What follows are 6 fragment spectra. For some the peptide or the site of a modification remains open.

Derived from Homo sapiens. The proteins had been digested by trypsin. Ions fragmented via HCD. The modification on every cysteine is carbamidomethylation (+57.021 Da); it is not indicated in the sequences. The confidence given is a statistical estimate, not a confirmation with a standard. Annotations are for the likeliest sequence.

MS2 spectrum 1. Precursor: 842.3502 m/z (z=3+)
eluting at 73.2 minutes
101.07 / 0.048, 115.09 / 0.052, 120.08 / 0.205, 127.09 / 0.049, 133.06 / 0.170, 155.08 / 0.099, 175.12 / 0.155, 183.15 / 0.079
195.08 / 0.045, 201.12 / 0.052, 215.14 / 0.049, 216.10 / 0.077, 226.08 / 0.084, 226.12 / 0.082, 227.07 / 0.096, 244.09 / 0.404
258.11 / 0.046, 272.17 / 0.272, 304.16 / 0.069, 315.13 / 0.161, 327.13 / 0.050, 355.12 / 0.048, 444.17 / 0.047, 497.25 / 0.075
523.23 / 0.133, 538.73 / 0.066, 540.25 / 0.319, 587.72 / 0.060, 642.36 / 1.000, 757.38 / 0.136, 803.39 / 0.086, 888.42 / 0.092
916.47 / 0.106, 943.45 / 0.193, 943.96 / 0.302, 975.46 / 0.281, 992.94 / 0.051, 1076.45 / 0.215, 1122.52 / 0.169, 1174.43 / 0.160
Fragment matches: y1 +R = 175.12, y2 +E = 304.16, y5 +PQL = 642.36, y6 +D = 757.38, y7 +M = 888.42, y8 +S = 975.46, y9 +F = 1122.52, b2 +DQ = 244.09, b3 +A = 315.13, b4 +E = 444.17, b2-18 = 226.08, b2-17 = 227.07, a2 = 216.10, int(PQ) = 226.12, int(QE) = 258.11, imm Q = 101.07, imm F = 120.08
Call: DQAEN(deam)EDGAQENTFSMDPQLER, doubtful or DQAENEDGAQEN(deam)TFSMDPQLER, doubtful or DQAENEDGAQ(deam)ENTFSMDPQLER, doubtful
Too few site-determining ions to place the modification firmly.
Measured neutral mass: 2524.029 Da

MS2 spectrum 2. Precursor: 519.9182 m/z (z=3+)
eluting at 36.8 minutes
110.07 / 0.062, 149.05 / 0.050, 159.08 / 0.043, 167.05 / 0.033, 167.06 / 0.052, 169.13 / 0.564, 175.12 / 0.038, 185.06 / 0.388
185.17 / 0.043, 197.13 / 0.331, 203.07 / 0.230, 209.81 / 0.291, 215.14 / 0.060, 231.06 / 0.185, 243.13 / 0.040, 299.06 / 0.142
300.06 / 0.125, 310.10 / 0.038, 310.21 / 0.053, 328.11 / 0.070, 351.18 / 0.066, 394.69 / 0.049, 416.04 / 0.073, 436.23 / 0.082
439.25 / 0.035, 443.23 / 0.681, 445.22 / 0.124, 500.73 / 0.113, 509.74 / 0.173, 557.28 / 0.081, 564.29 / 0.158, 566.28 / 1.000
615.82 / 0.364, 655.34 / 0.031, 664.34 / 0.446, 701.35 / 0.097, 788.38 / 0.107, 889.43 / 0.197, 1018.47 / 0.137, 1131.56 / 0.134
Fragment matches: y1 +R = 175.12, y3 +NF = 436.23, y4 +Q = 564.29, y5 +H = 701.35, y5(2+) = 351.18, y6 +S = 788.38, y6(2+) = 394.69, y7 +T = 889.43, y7(2+) = 445.22, y8 +E = 1018.47, y8(2+) = 509.74, y9 +L = 1131.56, y9(2+) = 566.28, y10(2+) +V = 615.82, y11(2+) +P = 664.34, y11(3+) = 443.23, b2 +DD = 231.06, b3 +P = 328.11, y8-18(2+) = 500.73, y9-18(2+) = 557.28, y11-18(2+) = 655.34, b3-18 = 310.10, a2 = 203.07, int(PV-28) = 169.13, int(PV) = 197.13, int(LE-28) = 215.14, int(LE) = 243.13, int(PVL) = 310.21, int(PVLE) = 439.25, imm H = 110.07
Call: DDPVLETSHQNFR, confident
Chemical formula: C66H100N20O24 | Intensity explained: 82% | Measured neutral mass: 1556.733 Da

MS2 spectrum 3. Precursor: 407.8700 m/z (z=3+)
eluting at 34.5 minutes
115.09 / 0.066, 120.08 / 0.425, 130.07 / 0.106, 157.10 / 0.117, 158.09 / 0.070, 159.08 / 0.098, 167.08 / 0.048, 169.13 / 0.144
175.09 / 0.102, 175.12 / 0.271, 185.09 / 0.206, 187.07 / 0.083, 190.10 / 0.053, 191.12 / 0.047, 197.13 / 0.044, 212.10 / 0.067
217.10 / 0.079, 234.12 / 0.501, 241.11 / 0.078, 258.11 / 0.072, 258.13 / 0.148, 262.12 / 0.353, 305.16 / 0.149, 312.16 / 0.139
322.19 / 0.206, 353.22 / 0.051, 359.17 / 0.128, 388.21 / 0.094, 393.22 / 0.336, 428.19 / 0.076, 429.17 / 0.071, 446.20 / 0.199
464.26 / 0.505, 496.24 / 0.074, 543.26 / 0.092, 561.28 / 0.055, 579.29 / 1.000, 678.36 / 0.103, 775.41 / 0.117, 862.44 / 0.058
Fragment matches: y1 +R = 175.12, y2 +F = 322.19, y3 +A = 393.22, y4 +A = 464.26, y5 +D = 579.29, y6 +V = 678.36, y7 +P = 775.41, y7(2+) = 388.21, y8 +S = 862.44, b2 +NF = 262.12, b3 +P = 359.17, b4 +S = 446.20, b5 +P = 543.26, y1-17 = 158.09, y2-17 = 305.16, y5-18 = 561.28, b4-18 = 428.19, b4-17 = 429.17, a2 = 234.12, int(PS-28) = 157.10, int(DA-28) = 159.08, int(PS-18) = 167.08, int(PV-28) = 169.13, int(PS) = 185.09, int(DA) = 187.07, int(PV) = 197.13, int(DAA) = 258.11, int(PVD) = 312.16, int(PSPVD) = 496.24, imm F = 120.08
Call: NFPSPVDAAFR as its M+1 isotope, fairly confident
Chemical formula: C56H81N15O16 | Intensity explained: 88% | Measured neutral mass: 1220.588 Da (M+1 peak)

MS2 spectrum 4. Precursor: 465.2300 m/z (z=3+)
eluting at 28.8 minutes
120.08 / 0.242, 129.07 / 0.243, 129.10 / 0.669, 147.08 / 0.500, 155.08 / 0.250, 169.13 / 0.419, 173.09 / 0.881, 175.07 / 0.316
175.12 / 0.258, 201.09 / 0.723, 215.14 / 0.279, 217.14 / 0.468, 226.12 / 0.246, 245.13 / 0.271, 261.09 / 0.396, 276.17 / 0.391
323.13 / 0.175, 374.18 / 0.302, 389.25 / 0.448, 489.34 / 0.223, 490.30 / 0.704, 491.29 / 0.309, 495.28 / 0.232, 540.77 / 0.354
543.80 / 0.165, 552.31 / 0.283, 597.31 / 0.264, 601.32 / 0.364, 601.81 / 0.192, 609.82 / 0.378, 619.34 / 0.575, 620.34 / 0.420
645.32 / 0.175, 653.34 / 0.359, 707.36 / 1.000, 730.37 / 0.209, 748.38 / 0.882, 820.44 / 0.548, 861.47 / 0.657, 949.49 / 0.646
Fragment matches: y1 +R = 175.12, y2 +T = 276.17, y3 +L = 389.25, y4 +T = 490.30, y5 +E = 619.34, y6 +E = 748.38, y7 +L = 861.47, y8(2+) +K = 495.28, y9(2+) +N = 552.31, y10(2+) +D = 609.82, y11(2+) +S = 653.34, b2 +SS = 175.07, b6 = 645.32, y6-18 = 730.37, y9-17(2+) = 543.80, a2 = 147.08, int(TL) = 215.14
Call: SSDNKLEETLTR as its M+1 isotope, fairly confident
Chemical formula: C56H97N17O24 | Intensity explained: 41% | Measured neutral mass: 1392.668 Da (M+1 peak)

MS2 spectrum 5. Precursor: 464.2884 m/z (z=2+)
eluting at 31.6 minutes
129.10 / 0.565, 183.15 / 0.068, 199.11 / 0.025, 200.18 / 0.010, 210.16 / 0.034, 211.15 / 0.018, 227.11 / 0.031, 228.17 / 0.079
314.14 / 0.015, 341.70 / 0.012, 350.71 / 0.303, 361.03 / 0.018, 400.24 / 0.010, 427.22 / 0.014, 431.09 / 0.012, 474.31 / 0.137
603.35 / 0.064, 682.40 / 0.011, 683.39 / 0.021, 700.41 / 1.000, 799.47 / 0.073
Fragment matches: y4 = 474.31, y5 +E = 603.35, y6 +P = 700.41, y6(2+) = 350.71, y7 +V = 799.47, y7(2+) = 400.24, b2 +KV = 228.17, y6-18 = 682.40, y6-17 = 683.39, y6-18(2+) = 341.70, b2-18 = 210.16, b2-17 = 211.15, a2 = 200.18, int(PE-28) = 199.11, int(PE) = 227.11, int(PES) = 314.14, int(PESL) = 427.22
Call: KVPESLVR, confident
Chemical formula: C41H74N12O12 | Intensity explained: 74% | Measured neutral mass: 926.562 Da

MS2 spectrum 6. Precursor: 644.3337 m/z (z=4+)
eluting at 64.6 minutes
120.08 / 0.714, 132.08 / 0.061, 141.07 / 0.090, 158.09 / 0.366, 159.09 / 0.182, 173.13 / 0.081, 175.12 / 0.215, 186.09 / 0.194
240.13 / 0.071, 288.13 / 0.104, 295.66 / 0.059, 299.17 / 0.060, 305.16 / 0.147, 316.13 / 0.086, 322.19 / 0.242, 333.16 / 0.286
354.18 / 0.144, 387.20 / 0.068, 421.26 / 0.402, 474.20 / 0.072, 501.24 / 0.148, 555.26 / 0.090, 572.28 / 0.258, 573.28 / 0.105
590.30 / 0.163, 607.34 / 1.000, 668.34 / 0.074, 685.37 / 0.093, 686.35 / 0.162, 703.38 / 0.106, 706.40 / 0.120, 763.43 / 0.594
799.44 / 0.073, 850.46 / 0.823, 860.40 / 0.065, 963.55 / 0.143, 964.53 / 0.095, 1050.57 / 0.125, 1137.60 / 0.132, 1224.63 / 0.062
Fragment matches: y1 +R = 175.12, y2 +F = 322.19, y3 +V = 421.26, y4 +W = 607.34, y5 +V = 706.40, y6 +G = 763.43, y7 +S = 850.46, y9 +SI = 1050.57, y10 +S = 1137.60, y11 +S = 1224.63, b2 +NA = 186.09, b3 +F = 333.16, b6 +ASV = 590.30, b7 +I = 703.38, y4-17(2+) = 295.66, b3-17 = 316.13, b5-17 = 474.20, b6-18 = 572.28, b7-18 = 685.37, b7-17 = 686.35, b8-17 = 799.44, a2 = 158.09, a3 = 305.16, imm F = 120.08, imm W = 159.09
Call: NAFASVILFGTNNSSSISGVWVFR as its M+1 isotope, fairly confident
Chemical formula: C118H177N31O34 | Intensity explained: 83% | Measured neutral mass: 2573.306 Da (M+1 peak)